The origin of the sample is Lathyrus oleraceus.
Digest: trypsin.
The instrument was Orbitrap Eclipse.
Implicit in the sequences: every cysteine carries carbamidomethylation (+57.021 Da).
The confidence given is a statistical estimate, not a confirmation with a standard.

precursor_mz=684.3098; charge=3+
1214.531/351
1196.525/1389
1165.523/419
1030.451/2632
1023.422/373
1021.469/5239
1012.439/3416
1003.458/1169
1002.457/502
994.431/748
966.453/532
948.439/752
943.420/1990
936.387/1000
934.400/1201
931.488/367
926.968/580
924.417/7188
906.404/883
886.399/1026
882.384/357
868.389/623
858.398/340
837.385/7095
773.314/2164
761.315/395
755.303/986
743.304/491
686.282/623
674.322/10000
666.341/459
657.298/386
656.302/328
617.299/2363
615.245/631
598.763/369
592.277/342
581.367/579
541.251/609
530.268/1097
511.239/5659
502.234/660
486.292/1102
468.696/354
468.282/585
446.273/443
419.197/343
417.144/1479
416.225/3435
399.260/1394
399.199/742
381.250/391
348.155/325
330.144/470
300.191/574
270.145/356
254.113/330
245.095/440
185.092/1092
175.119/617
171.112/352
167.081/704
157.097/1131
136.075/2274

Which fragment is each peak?
y1 (175.119), y4 (416.225), y5 (530.268), y6 (617.299), y7 (674.322), y8 (837.385), y8^2 (419.197), y9 (924.417), y10 (1021.469), y10^2 (511.239), y12 (1165.523), b3 (270.145), b7 (686.282), b8 (773.314), b9 (886.399), b10 (943.420), b11 (1030.451), b13 (1214.531), y4-17 (399.199), y7-17 (657.298), y9-18 (906.404), y10-18 (1003.458), y10-18^2 (502.234), y18-18^2 (882.384), b8-18 (755.303), b9-18 (868.389), b11-64 (966.453), b11-18 (1012.439), b13-18 (1196.525), a9 (858.398), a11 (1002.457), SP-28 internal (157.097), SP-18 internal (167.081), LG internal (171.112), SP internal (185.092), PM(ox) internal (245.095), PSY-18 internal (330.144), PSY internal (348.155), PM(ox)GD internal (417.144), PTPM(ox)GD internal (615.245), Imm-Y (136.075)

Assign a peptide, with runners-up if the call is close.
APTPM(ox)GDSLGSPSYGSNPGSR
Match confidence: firm, 99%
Other candidates: none in contention

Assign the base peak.
The m/z 674.322 peak is y7, meaning the last 7 residues (GSNPGSR), charge 1+.

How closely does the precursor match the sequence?
theoretical_mz=684.3093; error=+0.7 ppm.

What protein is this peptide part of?
Protein PLASTID TRANSCRIPTIONALLY ACTIVE 12 (KIW84_015143, A0A9D5H068, Pisum sativum), residues 117 to 137.